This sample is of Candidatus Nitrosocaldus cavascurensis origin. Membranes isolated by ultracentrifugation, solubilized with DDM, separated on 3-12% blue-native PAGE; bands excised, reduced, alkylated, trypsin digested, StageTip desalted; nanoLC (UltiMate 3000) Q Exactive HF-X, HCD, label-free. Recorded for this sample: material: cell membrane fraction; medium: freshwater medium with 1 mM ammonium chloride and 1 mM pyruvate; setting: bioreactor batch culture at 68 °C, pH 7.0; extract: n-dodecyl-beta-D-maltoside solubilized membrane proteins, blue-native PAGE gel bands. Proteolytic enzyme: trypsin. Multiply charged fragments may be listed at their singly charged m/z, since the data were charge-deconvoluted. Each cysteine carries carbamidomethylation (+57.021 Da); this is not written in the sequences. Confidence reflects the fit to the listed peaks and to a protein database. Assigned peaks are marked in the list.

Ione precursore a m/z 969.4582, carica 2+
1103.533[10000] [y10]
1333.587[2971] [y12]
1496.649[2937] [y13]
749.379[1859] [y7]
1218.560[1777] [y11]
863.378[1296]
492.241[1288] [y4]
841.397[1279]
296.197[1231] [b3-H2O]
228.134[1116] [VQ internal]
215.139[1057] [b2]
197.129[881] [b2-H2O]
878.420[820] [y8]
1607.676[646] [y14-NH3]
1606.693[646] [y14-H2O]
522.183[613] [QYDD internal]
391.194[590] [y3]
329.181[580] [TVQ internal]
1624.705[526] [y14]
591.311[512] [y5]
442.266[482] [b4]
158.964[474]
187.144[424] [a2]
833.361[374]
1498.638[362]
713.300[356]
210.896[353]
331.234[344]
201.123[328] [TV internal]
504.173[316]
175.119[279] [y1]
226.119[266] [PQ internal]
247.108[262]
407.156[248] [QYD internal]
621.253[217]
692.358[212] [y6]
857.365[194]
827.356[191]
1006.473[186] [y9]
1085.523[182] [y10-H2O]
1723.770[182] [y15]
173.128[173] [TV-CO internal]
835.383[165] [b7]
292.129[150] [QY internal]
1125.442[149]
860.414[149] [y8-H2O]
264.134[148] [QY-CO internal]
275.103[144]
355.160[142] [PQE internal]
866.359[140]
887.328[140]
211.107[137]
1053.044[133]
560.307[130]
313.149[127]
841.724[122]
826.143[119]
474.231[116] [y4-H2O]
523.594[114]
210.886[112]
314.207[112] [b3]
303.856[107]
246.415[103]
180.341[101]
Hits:
1. ITVQYDDPQEGTVTSER: near certain
Mods: none | Calculated mass: 1936.9014 Da | Backbone bonds with an ion: 14 of 16 | Protein: Putative Surface associated S-layer protein (NCAV_0187, A0A2K5AP30) | Residues: 411-427 | Protein's organism: Candidatus Nitrosocaldus | Peptide ends: one end was not made by the enzyme